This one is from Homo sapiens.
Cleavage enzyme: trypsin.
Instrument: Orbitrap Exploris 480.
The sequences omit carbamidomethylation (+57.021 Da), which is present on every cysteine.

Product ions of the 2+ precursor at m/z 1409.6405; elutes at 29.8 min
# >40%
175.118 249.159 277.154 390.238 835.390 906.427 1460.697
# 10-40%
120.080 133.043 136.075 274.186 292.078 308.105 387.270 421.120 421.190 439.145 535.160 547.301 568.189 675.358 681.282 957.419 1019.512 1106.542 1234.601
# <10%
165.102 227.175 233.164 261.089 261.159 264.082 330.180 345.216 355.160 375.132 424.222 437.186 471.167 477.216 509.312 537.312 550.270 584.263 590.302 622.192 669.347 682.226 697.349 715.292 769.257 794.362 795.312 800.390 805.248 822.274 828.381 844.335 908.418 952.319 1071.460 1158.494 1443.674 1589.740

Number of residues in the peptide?
23 residues long.

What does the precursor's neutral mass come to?
Neutral mass: 2817.266 Da; formula: (m/z − 1.00728) × 2.

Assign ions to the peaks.
175.118 y1 +R, 274.186 y2 +V, 387.270 y3 +L, 547.301 y4 +C, 675.358 y5 +Q, 835.390 y6 +C, 906.427 y7 +A, 1019.512 y8 +L, 1106.542 y9 +S, 1234.601 y10 +Q, 1460.697 y12 +PE, 1589.740 y13 +E, 277.154 b2 +YL, 390.238 b3 +L, 537.312 b4 +F, 828.381 b6 +CM, 957.419 b7 +E, 1071.460 b8 +N, 1158.494 b9 +S, 1443.674 y12-NH3, 249.159 a2, 509.312 a4, 227.175 int LL, 233.164 int LF-CO, 261.089 int ME, 261.159 int LF, 264.082 int CM-CO, 292.078 int CM, 308.105 int FC, 355.160 int PEQ, 375.132 int MEN, 421.120 int CME, 421.190 int LFC, 439.145 int FCM, 535.160 int CMEN, 568.189 int FCME, 120.080 Imm-F, 133.043 Imm-C(cam), 136.075 Imm-Y

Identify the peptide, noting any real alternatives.
1) YLLFCMENSAEPEQSLACQCLVR, probability 99%